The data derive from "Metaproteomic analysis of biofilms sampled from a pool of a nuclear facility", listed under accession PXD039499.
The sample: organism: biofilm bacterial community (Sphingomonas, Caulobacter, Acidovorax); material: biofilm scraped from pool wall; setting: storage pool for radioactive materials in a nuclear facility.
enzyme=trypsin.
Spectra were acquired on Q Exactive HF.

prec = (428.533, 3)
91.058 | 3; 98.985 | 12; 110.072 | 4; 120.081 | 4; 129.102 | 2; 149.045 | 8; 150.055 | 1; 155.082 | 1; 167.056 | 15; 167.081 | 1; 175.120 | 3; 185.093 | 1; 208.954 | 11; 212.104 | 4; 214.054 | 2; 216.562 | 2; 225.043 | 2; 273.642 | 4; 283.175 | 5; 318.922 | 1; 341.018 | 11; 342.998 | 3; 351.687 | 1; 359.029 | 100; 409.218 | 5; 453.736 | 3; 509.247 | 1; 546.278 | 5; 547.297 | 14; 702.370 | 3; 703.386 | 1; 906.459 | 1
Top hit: TM[+15.9949]EGFGVHSFR, 0.90
Chemical formula: C56H82N16O17S; Bond coverage: 5 of 10; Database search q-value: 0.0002; Precursor neutral mass: 1282.577 Da; Residues the ladder does not order: T1-E3, G4-F5, G6-V7, S9-F10
Fragment matches: 175.12: y1; 409.22: y3; 546.28: y4; 273.64: y4^2; 702.37: y6; 351.69: y6^2; 906.46: y8; 453.74: y8^2; 509.25: y9-H2O^2; 185.09: b2-CH4SO; 110.07: immonium H; 120.08: immonium F